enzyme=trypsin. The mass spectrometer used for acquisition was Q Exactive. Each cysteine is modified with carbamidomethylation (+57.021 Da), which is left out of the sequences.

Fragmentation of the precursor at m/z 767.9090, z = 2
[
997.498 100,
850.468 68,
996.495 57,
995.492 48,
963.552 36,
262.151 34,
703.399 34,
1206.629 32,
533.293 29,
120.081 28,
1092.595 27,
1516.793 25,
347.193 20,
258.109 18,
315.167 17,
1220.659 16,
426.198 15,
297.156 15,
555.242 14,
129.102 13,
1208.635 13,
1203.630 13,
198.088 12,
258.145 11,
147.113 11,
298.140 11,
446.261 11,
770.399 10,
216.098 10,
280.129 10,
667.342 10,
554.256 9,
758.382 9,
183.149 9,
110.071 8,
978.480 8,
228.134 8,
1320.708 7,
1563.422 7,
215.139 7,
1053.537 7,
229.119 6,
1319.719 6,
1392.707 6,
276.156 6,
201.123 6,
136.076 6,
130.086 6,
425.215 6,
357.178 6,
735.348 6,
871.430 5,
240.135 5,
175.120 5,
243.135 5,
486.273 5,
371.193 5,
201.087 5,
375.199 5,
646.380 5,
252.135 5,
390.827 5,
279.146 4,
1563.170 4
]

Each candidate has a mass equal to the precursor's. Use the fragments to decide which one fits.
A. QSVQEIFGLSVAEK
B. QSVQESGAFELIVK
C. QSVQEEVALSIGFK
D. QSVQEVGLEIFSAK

QSVQEIFGLSVAEK, listed as A. The matched b and y ions number 14 for A, 7 for B, 8 for C and 7 for D.

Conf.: 99%
Annotation: 147.113 [y1 +K], 276.156 [y2 +E], 347.193 [y3 +A], 446.261 [y4 +V], 533.293 [y5 +S], 646.380 [y6 +L], 703.399 [y7 +G], 850.468 [y8 +F], 963.552 [y9 +I], 1092.595 [y10 +E], 1220.659 [y11 +Q], 1319.719 [y12 +V], 216.098 [b2 +QS], 315.167 [b3 +V], 129.102 [y1-H2O], 130.086 [y1-NH3], 258.145 [y2-H2O], 1203.630 [y11-NH3], 198.088 [b2-H2O], 297.156 [b3-H2O], 298.140 [b3-NH3], 425.215 [b4-H2O], 426.198 [b4-NH3], 554.256 [b5-H2O], 555.242 [b5-NH3], 667.342 [b6-H2O], 871.430 [b8-H2O], 201.087 [int. AE], 201.123 [int. LS], 215.139 [int. EI-CO], 228.134 [int. VQ], 243.135 [int. EI], 258.109 [int. QE], 357.178 [int. VQE], 371.193 [int. QEI], 120.081 [imm F]